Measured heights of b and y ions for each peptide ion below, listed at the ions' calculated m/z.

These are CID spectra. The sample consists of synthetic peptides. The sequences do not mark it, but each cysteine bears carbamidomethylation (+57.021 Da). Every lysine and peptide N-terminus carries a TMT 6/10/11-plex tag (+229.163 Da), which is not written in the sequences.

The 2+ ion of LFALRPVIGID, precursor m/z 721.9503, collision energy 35
> 247.129; 1 [y2]
> 343.254; 19 [b1]
> 415.776; 7 [b5^2+]
> 417.234; 2 [y4]
> 441.774; 2 [y8^2+]
> 464.303; 2 [b6^2+]
> 490.323; 12 [b2]
> 513.837; 11 [b7^2+]
> 516.303; 1 [y5]
> 561.360; 16 [b3]
> 570.379; 14 [b8^2+]
> 598.889; 85 [b9^2+]
> 613.356; 12 [y6]
> 655.432; 100 [b10^2+]
> 674.444; 14 [b4]
> 769.457; 10 [y7]
> 830.545; 13 [b5]
> 882.541; 15 [y8]
> 953.578; 22 [y9]
> 1026.666; 6 [b7]
> 1100.646; 60 [y10]
> 1139.750; 5 [b8]
> 1196.772; 15 [b9]

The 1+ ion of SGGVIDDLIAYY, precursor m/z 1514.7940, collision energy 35
> 431.245; 2 [b3]
> 530.314; 10 [b4]
> 643.398; 10 [b5]
> 757.377; 1 [y6]
> 758.425; 47 [b6]
> 872.404; 2 [y7]
> 873.452; 100 [b7]
> 985.488; 2 [y8]
> 986.536; 63 [b8]
> 1099.620; 84 [b9]
> 1170.657; 91 [b10]
> 1333.720; 60 [b11]

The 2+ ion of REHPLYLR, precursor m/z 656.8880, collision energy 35
> 288.203; 5 [y2]
> 375.216; 4 [b4^2+]
> 386.271; 57 [b1]
> 399.735; 3 [y6^2+]
> 431.758; 38 [b5^2+]
> 451.266; 7 [y3]
> 464.256; 5 [y7^2+]
> 513.290; 99 [b6^2+]
> 515.314; 55 [b2]
> 564.350; 12 [y4]
> 569.832; 86 [b7^2+]
> 652.373; 9 [b3]
> 661.403; 20 [y5]
> 749.426; 3 [b4]
> 798.462; 100 [y6]
> 862.510; 14 [b5]
> 927.505; 73 [y7]
> 1025.573; 21 [b6]
> 1138.657; 94 [b7]

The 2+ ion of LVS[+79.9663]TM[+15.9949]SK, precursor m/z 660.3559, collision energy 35
> 343.254; 73 [b1]
> 376.276; 40 [y1]
> 442.323; 92 [b2]
> 463.308; 50 [y2]
> 489.232; 6 [y6^2+]
> 609.321; 6 [b3]
> 610.343; 59 [y3]
> 710.369; 11 [b4]
> 711.391; 100 [y4]
> 857.404; 16 [b5]
> 878.389; 33 [y5]
> 944.436; 13 [b6]
> 977.458; 14 [y6]

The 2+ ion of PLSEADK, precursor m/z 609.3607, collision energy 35
> 327.223; 1 [b1]
> 376.276; 100 [y1]
> 440.307; 23 [b2]
> 446.253; 4 [y6^2+]
> 491.303; 13 [y2]
> 527.339; 16 [b3]
> 562.340; 31 [y3]
> 656.382; 25 [b4]
> 691.382; 16 [y4]
> 727.419; 12 [b5]
> 778.414; 33 [y5]
> 842.446; 97 [b6]
> 891.498; 9 [y6]

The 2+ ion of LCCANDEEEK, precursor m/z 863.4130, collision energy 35
> 343.254; 15 [b1]
> 376.276; 28 [y1]
> 503.285; 13 [b2]
> 505.318; 24 [y2]
> 634.361; 24 [y3]
> 663.316; 12 [b3]
> 692.290; 2 [y9^2+]
> 734.353; 12 [b4]
> 763.404; 91 [y4]
> 848.396; 16 [b5]
> 878.430; 9 [y5]
> 963.423; 100 [b6]
> 992.473; 18 [y6]
> 1063.510; 15 [y7]
> 1092.465; 23 [b7]
> 1221.508; 22 [b8]
> 1223.541; 15 [y8]
> 1350.550; 23 [b9]
> 1383.572; 23 [y9]

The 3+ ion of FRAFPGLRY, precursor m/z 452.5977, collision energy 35
> 182.081; 11 [y1]
> 267.173; 55 [b2^2+]
> 302.692; 15 [b3^2+]
> 303.174; 53 [y5^2+]
> 338.182; 3 [y2]
> 376.226; 38 [b4^2+]
> 377.239; 13 [b1]
> 412.227; 5 [y7^2+]
> 424.753; 12 [b5^2+]
> 490.277; 4 [y8^2+]
> 508.288; 26 [y4]
> 509.805; 56 [b7^2+]
> 533.340; 4 [b2]
> 587.856; 85 [b8^2+]
> 604.377; 2 [b3]
> 605.341; 100 [y5]
> 751.445; 3 [b4]
> 752.409; 11 [y6]
> 823.446; 10 [y7]
> 905.519; 3 [b6]

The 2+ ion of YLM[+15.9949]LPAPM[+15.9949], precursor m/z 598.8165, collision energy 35
> 263.106; 70 [y2]
> 334.143; 1 [y3]
> 431.196; 33 [y4]
> 506.318; 1 [b2]
> 544.280; 3 [y5]
> 653.353; 3 [b3]
> 766.437; 37 [b4]
> 863.490; 1 [b5]
> 934.527; 100 [b6]

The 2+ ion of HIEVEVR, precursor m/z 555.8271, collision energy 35
> 175.119; 10 [y1]
> 274.187; 68 [y2]
> 354.716; 4 [b4^2+]
> 367.229; 15 [b1]
> 403.230; 1 [y3]
> 419.237; 8 [b5^2+]
> 468.771; 2 [b6^2+]
> 480.313; 10 [b2]
> 502.298; 22 [y4]
> 609.356; 28 [b3]
> 631.341; 9 [y5]
> 708.424; 15 [b4]
> 744.425; 21 [y6]
> 837.467; 100 [b5]
> 936.535; 14 [b6]